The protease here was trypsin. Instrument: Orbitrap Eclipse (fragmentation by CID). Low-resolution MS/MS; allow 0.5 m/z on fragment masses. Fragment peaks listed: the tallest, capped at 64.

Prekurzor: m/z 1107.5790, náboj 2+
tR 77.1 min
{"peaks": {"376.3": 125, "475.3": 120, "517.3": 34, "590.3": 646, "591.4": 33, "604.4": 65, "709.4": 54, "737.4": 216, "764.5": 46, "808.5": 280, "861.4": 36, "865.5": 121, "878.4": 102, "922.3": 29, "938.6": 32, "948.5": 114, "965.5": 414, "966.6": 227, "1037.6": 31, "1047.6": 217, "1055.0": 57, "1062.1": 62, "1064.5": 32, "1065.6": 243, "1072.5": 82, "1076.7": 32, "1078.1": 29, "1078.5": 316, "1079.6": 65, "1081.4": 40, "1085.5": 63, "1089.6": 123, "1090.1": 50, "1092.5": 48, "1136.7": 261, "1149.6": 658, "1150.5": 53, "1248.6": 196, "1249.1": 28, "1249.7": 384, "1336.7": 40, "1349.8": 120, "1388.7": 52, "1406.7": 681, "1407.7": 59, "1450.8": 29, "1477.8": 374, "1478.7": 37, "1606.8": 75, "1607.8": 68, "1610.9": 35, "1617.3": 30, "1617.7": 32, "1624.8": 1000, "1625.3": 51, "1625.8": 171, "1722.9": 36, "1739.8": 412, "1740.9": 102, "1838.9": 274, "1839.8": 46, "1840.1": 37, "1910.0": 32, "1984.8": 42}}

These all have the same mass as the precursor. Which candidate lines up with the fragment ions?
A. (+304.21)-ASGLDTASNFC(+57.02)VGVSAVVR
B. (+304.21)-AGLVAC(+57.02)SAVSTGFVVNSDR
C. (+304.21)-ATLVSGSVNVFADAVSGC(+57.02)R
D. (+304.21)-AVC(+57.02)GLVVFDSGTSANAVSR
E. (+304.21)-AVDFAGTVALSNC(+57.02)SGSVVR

It's E: (+304.21)-AVDFAGTVALSNC(+57.02)SGSVVR.

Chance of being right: 99%
Assigned peaks: 376.3 is b1; 475.3 is b2; 517.3 is y5; 590.3 is b3; 591.4 is b3 iso1; 604.4 is y6; 709.4 is a4; 737.4 is b4; 764.5 is y7; 808.5 is b5; 861.4 is y8-NH3; 865.5 is b6; 878.4 is y8; 938.6 is a7; 948.5 is b7-H2O; 965.5 is y9; 966.6 is b7; 1037.6 is a8; 1047.6 is b8-H2O; 1065.6 is b8; 1078.5 is y10; 1079.6 is y10 iso1; 1136.7 is b9; 1149.6 is y11; 1150.5 is y11 iso1; 1248.6 is y12; 1249.7 is b10; 1336.7 is b11; 1349.8 is y13; 1388.7 is y14-H2O; 1406.7 is y14; 1407.7 is y14 iso1; 1450.8 is b12; 1477.8 is y15; 1478.7 is y15 iso1; 1606.8 is y16-H2O; 1610.9 is b13; 1624.8 is y16; 1722.9 is y17-NH3; 1739.8 is y17; 1740.9 is y17 iso1; 1838.9 is y18; 1839.8 is y18 iso1